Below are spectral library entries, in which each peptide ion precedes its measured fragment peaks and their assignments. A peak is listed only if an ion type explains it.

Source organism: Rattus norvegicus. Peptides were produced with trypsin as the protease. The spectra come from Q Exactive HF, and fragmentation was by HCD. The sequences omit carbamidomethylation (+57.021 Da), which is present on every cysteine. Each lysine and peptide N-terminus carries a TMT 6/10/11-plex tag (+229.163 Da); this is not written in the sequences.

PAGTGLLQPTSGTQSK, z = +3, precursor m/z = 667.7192
    [101.071]=20 = imm Q
    [171.113]=10 = int GL
    [181.098]=6 = int PT-H2O
    [199.108]=11 = int PT
    [230.171]=77 = tag ion
    [242.150]=13 = int LQ
    [268.130]=9 = int PTS-H2O
    [286.140]=4 = int PTS
    [376.276]=33 = y1
    [398.261]=4 = b2
    [409.732]=5 = y6-H2O++
    [463.309]=46 = y2
    [508.783]=10 = y8-H2O++
    [517.788]=25 = y8++
    [556.335]=7 = b4
    [572.812]=8 = y9-H2O++
    [574.344]=6 = y3-NH3
    [591.368]=21 = y3
    [613.352]=47 = b5
    [692.413]=13 = y4
    [698.443]=12 = a6
    [726.437]=100 = b6
    [731.427]=4 = y5-H2O
    [749.439]=25 = y5
    [811.523]=4 = a7
    [818.460]=8 = y6-H2O
    [836.469]=26 = y6
    [839.522]=51 = b7
    [937.516]=9 = y7
    [939.583]=8 = a8
    [967.579]=59 = b8
    [1016.558]=15 = y8-H2O
    [1034.570]=57 = y8
Probability: 0.99

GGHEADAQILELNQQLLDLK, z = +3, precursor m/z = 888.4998
    [230.170]=58 = tag ion
    [376.276]=78 = y1
    [398.693]=15 = b6++
    [434.212]=14 = b7++
    [489.361]=45 = y2
    [498.241]=100 = b8++
    [554.783]=72 = b9++
    [604.387]=37 = y3
    [611.325]=22 = b10++
    [675.847]=40 = b11++
    [717.473]=39 = y4
    [796.381]=10 = b6
    [830.557]=29 = y5
    [853.436]=11 = b14++
    [867.423]=10 = b7
    [941.593]=8 = y6-NH3
    [958.618]=15 = y6
    [995.473]=21 = b8
    [1086.670]=6 = y7
    [1108.562]=16 = b9
    [1200.719]=17 = y8
    [1221.644]=11 = b10
    [1313.802]=7 = y9
    [1350.676]=12 = b11
Probability: 0.99